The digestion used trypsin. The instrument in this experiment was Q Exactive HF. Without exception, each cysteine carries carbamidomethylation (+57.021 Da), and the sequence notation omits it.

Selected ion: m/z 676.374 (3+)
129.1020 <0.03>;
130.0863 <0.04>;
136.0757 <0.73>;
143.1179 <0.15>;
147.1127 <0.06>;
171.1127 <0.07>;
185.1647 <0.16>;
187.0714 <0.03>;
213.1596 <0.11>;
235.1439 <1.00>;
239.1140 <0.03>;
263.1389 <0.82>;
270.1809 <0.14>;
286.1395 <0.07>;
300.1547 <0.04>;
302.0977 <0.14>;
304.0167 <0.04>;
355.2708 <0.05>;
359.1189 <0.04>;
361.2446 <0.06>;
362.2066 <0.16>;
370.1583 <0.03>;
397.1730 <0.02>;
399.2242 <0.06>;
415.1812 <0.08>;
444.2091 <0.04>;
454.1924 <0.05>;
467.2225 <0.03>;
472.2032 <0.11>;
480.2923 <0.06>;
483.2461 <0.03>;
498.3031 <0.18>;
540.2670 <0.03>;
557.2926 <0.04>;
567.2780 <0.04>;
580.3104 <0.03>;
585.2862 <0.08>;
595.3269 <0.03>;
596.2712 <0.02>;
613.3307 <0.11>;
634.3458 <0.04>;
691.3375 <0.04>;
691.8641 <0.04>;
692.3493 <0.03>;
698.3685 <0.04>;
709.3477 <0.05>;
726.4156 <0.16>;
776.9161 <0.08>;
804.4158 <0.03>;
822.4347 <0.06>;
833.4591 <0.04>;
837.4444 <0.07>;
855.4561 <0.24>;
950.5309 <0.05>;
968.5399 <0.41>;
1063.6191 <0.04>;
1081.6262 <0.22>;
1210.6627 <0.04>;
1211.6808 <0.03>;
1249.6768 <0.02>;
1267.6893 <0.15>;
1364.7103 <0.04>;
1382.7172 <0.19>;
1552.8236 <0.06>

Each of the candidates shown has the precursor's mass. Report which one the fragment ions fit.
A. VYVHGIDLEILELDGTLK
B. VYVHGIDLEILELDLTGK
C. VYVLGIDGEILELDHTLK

Choose C, VYVLGIDGEILELDHTLK. In terms of matched b and y ions, the counts are 5 for A, 4 for B and 18 for C.

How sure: almost certain
Explained peaks:
235.14 → a2
263.14 → b2
136.08 → Imm-Y
968.54 → y8
855.46 → y7
1081.63 → y9
1382.72 → y12
498.30 → y4
726.42 → y6
362.21 → b3
185.16 → VL-CO internal
143.12 → LG-CO internal
1267.69 → y11
270.18 → VLG internal
302.10 → DGE internal
213.16 → VL internal
613.33 → y5
415.18 → IDGE internal
776.92 → y14++
171.11 → LG internal
286.14 → GID internal
837.44 → y7-H2O
399.22 → LGID internal
147.11 → y1
480.29 → y4-H2O
361.24 → y3
1552.82 → y14
950.53 → y8-H2O
1210.66 → y10
691.86 → y12++
1364.71 → y12-H2O
300.15 → GEI internal
833.46 → y15++
634.35 → y11++
1063.62 → y9-H2O
130.09 → y1-NH3
129.10 → y1-H2O
239.11 → HT internal
467.22 → LDHT internal
187.07 → GE internal
1249.68 → y11-H2O